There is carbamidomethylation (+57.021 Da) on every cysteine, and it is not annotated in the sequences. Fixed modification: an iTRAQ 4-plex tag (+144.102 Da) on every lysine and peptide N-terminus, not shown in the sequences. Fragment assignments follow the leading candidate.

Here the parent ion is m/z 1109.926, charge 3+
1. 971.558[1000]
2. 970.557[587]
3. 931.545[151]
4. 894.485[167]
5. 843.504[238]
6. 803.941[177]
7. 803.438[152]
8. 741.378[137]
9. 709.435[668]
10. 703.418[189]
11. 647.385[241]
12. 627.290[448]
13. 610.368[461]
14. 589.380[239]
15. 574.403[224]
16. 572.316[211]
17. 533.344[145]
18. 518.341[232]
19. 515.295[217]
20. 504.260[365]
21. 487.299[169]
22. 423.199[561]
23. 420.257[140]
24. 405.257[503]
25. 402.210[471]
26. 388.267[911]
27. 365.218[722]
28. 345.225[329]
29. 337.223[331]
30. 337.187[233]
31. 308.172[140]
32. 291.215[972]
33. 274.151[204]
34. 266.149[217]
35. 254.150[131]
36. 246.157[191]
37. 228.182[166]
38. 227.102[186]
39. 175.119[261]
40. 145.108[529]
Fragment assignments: 145.108 (tag ion); 246.157 (b1+); 254.150 (int(VPG)); 266.149 (int(PPA)); 291.215 (y1+); 345.225 (b2+); 365.218 (int(VPPA)); 405.257 (y2+); 518.341 (y3+); 589.380 (y4+); 610.368 (b5+); 703.418 (y5+); 709.435 (b6+)
Proposed sequence: TVPPAVPGVTFLSGGQSEEEASINLNAINK, probability 90%
PTMs: only the fixed ones
Elemental formula: C141[13C]6H239N37[15N]2O48
Calculated monoisotopic mass: 3326.7602 Da
Share of listed intensity explained: 40%
Bonds covered: 9 of 29
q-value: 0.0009
Precursor neutral mass: 3326.756 Da
Order taken from the database: P3-A5, P7-L25

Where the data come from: The sample was prepared from Mus musculus. Experimental condition: material: sperm; itraq mix: Cmtm4 knockout and wild type. The digestion used trypsin. The mass spectrometer was Q Exactive.